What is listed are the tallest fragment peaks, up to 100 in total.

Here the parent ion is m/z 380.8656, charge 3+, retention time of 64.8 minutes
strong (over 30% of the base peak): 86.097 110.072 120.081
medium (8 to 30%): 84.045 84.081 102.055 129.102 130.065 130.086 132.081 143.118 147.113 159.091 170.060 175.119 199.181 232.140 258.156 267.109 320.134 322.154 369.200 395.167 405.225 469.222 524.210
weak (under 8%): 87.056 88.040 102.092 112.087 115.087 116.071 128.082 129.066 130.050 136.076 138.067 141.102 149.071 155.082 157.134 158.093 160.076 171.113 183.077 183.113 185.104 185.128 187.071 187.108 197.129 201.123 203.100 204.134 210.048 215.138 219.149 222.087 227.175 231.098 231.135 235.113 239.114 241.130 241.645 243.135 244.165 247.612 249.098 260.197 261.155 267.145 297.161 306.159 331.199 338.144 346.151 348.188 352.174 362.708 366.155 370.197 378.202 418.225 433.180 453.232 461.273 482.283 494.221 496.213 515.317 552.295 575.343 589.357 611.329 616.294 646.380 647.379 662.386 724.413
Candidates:
- WTELEIHGR - 0.99
Modifications: none | Formula: C51H77N15O15 | Explained intensity: 35% | Backbone bonds with an ion: 6 of 8 | Taxon: Caenorhabditis elegans | Precursor neutral mass: 1139.575 Da
Fragment matches: immonium E-H2O (84.045), immonium L/I (86.097), immonium E (102.055), immonium H (110.072), immonium R-NH3 (112.087), y1-NH3+ (158.093), immonium W (159.091), y1+ (175.119), y3++ (185.104), y2+ (232.140), y4++ (241.645), y5-H2O++ (297.161), y3-NH3+ (352.174), y6++ (362.708), y3+ (369.200), y7-H2O++ (418.225), y4+ (482.283), y5+ (611.329), y6+ (724.413)

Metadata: The study covers Caenorhabditis elegans and Homo sapiens. The digestion used trypsin. The mass spectrometer used was Q Exactive HF, with HCD as the fragmentation method.